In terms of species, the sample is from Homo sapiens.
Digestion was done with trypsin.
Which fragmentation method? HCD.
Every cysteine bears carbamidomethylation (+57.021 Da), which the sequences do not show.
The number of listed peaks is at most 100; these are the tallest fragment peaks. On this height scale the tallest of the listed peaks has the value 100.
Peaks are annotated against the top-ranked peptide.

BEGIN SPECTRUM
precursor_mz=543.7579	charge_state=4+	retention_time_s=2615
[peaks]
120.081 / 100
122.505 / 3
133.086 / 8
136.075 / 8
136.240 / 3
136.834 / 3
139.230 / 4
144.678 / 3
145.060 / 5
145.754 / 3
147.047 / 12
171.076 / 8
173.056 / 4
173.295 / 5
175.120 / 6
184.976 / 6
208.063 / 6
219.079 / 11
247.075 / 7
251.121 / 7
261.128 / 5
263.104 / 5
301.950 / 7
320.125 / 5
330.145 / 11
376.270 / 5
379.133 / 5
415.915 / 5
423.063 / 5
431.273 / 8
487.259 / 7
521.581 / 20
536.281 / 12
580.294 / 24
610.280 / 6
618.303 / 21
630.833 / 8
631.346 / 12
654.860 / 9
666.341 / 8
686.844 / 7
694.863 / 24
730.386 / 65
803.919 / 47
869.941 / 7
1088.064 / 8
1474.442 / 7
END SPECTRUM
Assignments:
431.273: y3 +QRK
631.346: y5 +AE
630.833: y11++
694.863: y12++ +Q
730.386: y13++ +A
487.259: y13+++
803.919: y14++ +F
536.281: y14+++
618.303: y16+++ +DM
173.056: b2 +DG
320.125: b3 +F
145.060: a2
219.079: int. DM-CO
247.075: int. DM
263.104: int. FD
120.081: imm(F)
Plausible peptides:
  DGFDMFAQTRGN[+0.9840]SLAEQRK (moderate)
  DGFDMFAQ[+0.9840]TRGNSLAEQRK (very weak)
Observed mass: 2171.002 Da